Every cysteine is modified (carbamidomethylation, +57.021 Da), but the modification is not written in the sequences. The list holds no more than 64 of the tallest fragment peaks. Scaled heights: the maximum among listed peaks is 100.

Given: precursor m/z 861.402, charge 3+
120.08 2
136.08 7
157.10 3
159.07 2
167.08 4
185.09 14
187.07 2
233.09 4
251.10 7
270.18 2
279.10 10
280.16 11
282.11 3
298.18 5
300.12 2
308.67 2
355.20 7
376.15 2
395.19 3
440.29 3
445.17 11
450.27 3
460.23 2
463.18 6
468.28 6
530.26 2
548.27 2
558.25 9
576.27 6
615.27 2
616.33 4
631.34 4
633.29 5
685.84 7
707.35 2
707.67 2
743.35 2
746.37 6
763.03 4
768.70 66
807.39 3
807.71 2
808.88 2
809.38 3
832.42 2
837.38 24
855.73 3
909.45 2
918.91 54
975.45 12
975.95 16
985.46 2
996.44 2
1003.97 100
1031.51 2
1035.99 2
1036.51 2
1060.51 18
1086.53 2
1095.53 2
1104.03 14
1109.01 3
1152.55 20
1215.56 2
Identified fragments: 460.23: y4; 616.33: y5 +R; 308.67: y5(2+); 685.84: y11(2+); 743.35: y12(2+) +D; 808.88: y13(2+) +M; 837.38: y14(2+) +G; 918.91: y15(2+) +Y; 975.45: y16(2+) +I; 1003.97: y17(2+) +G; 1060.51: y18(2+) +I; 1104.03: y19(2+) +S; 1152.55: y20(2+) +P; 768.70: y20(3+); 279.10: b2 +YD; 376.15: b3 +P; 463.18: b4 +S; 576.27: b5 +I; 633.29: b6 +G; 746.37: b7 +I; 445.17: b4-H2O; 558.25: b5-H2O; 615.27: b6-H2O; 251.10: a2; 548.27: a5; 157.10: internal PS-CO; 167.08: internal PS-H2O; 185.09: internal PS; 280.16: internal PSI-H2O; 282.11: internal DPS-H2O; 298.18: internal PSI; 300.12: internal DPS; 355.20: internal PSIG; 468.28: internal PSIGI; 631.34: internal PSIGIY; 120.08: imm F; 136.08: imm Y; 809.38: y13(2+) isotope; 975.95: y16(2+) isotope
Likeliest peptide: YDPSIGIYGMDFYVVMDRPGMR
Assignment confidence: 0.98
Lower-ranked matches: none
PTMs: none
Chemical formula: C116H172N28O33S3
Monoisotopic mass: 2581.1804 Da
Source protein: Large ribosomal subunit protein uL5A (rpl1101, P0CT77)
Order not fixed by the main ion series: Y1-D2, F12-D17, P19-R22

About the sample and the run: The sample was prepared from Schizosaccharomyces pombe. The study asks which proteins associate with the essential fission yeast G-patch protein Cwf28, to place it within the spliceosome. Native Cwf28-containing complexes were isolated by tandem affinity purification from a TAP-tagged strain and identified by LC-MS/MS. Two biological replicates were each measured in technical duplicate, with no control pulldown. Conditions of this sample: strain: h- cwf28-TAP::KanMX4; genotype: Cwf28 C-terminally TAP-tagged; material: tandem affinity purification eluate from cells; treatment: bait: Cwf28-TAP; medium: YE + 5S, 32 °C; extract: tandem affinity purification, tryptic digest. Protein digestion was performed with trypsin. Instrument: LTQ Orbitrap Elite; fragmentation: HCD.